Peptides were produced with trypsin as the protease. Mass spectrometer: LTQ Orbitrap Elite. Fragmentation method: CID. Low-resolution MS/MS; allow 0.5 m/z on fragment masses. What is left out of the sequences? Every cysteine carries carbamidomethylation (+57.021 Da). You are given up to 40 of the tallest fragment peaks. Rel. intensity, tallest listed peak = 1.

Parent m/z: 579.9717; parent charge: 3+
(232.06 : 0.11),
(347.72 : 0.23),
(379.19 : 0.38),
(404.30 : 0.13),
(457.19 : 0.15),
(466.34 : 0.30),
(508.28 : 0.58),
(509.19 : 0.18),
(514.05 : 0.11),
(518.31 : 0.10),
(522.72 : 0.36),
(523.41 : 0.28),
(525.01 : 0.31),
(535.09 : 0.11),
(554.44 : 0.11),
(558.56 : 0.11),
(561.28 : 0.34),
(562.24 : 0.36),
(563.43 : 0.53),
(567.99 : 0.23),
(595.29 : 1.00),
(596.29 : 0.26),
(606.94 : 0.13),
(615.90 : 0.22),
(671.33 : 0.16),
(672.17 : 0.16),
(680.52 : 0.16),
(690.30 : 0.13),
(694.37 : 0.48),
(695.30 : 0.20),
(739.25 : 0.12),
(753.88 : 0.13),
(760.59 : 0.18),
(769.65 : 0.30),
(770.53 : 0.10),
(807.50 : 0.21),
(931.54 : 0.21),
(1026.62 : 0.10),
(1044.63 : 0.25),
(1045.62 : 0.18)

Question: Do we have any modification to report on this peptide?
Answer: Yes, the peptide bears acetylation on K9.

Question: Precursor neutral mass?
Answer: 1736.893 Da, the result of (m/z minus 1.00728) times 3.

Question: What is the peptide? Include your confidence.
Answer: SLSTEATAK(+42.01)IVSEFGR
Match confidence: almost certain, 99%

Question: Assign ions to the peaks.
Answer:
595.29,y5
508.28,y4
563.43,b11-18(2+)
694.37,y6
379.19,y3
522.72,b10(2+)
561.28,a6
525.01,y9(2+)
466.34,b9(2+)
769.65,y14(2+)
596.29,y5 13C
1044.63,b10
347.72,y6(2+)
615.90,b12(2+)
807.50,y7
931.54,b9
695.30,y6 13C
509.19,y4 13C
760.59,y14-18(2+)
1045.62,b10 13C
680.52,b13(2+)
671.33,b13-18(2+)
753.88,b14(2+)
404.30,y7(2+)
690.30,b7
606.94,b12-18(2+)
232.06,y2
518.31,b5
1026.62,b10-18

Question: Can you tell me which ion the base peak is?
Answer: m/z 595.29 corresponds to y5, i.e. the last 5 residues (SEFGR), charge 1+.

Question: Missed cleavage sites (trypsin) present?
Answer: Missed cleavages: none.

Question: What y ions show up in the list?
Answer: y2, y3, y4, y5, y6, y7, y9 and y14.